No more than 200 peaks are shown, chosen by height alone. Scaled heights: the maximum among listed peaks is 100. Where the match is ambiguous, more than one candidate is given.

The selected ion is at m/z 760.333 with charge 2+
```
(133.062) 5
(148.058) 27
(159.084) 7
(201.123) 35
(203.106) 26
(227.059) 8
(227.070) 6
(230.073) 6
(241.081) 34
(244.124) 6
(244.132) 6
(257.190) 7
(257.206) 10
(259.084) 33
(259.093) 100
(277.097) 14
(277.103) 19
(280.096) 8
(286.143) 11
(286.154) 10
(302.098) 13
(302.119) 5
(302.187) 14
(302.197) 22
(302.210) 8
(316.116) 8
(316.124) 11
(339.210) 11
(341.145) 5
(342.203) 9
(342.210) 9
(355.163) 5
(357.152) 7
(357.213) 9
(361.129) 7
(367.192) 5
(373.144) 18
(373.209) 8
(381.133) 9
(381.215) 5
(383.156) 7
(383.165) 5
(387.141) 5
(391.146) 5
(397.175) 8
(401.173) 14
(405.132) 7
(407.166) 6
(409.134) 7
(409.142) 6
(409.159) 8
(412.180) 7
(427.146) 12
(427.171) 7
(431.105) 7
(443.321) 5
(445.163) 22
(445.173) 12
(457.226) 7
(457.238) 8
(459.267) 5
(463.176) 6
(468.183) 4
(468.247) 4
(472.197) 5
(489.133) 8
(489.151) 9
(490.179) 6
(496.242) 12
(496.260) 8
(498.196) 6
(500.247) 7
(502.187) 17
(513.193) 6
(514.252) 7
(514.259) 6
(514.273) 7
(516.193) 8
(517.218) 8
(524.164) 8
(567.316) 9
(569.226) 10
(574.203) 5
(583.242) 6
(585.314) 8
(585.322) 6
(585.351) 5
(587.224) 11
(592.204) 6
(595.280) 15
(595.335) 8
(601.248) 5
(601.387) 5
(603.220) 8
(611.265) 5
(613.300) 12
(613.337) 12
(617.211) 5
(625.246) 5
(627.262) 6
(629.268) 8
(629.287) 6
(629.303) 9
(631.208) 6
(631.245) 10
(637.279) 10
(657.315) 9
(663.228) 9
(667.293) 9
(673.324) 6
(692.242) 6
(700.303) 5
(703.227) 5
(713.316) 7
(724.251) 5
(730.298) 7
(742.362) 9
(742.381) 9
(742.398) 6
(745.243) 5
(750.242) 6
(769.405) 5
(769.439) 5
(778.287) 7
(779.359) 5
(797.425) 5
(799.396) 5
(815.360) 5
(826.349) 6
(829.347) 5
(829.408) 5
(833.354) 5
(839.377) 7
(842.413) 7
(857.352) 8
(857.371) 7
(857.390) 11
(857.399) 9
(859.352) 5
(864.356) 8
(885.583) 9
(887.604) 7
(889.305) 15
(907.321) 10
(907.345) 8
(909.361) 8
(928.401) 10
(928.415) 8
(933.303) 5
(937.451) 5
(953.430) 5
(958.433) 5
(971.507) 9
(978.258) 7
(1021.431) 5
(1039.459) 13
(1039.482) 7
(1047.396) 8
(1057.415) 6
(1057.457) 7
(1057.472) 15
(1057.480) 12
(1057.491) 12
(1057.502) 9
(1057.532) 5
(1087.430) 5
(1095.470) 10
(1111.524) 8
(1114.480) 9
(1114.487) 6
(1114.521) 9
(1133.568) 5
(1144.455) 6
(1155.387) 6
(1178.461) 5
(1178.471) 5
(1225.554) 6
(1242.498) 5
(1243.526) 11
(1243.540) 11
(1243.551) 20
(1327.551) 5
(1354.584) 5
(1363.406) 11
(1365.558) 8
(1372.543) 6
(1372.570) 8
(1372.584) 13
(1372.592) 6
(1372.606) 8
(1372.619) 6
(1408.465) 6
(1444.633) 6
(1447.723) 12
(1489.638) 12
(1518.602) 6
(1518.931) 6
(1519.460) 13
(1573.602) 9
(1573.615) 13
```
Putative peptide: EVLDGVEDAEGEEE, 90%
Modified residues: none
Formula: C61H94N14O31
Calculated mass: 1518.6209 Da
Intensity explained: 25%
Cleavages seen: 11 of 13
Protein: Peptidyl-prolyl cis-trans isomerase FKBP8 (FKBP8, Q14318)
Protein positions: 25-38
Species: Homo sapiens
Neutral mass: 1518.651 Da
Residues whose order the peaks leave open: E1-L3
Interpreted peaks: 259.093 = y2-H2O; 201.123 = a2; 148.058 = y1; 445.163 = y4-H2O; 277.103 = y2; 889.305 = y8-H2O; 1057.472 = b10; 401.173 = internal-DGVE; 1039.459 = b10-H2O; 613.337 = b6; 496.242 = b5-H2O; 857.390 = b8; 1243.526 = b12; 286.143 = internal-LDG; 907.321 = y8; 1114.480 = b11; 342.203 = b3; 742.362 = b7; 663.228 = y6; 1372.570 = b13; 928.415 = b9; 457.238 = b4; 316.116 = internal-EDA; 839.377 = b8-H2O; 514.252 = b5; 778.287 = y7; 592.204 = y5; 585.322 = a6; 1225.554 = b12-H2O; 463.176 = y4; 1354.584 = b13-H2O; 1178.461 = y11; 574.203 = y5-H2O

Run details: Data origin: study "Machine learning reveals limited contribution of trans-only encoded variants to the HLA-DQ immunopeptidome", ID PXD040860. The sample material stems from Homo sapiens. Was there a digestion step? No, the peptides were measured without protease treatment. Tandem mass spectra were obtained on TripleTOF 5600.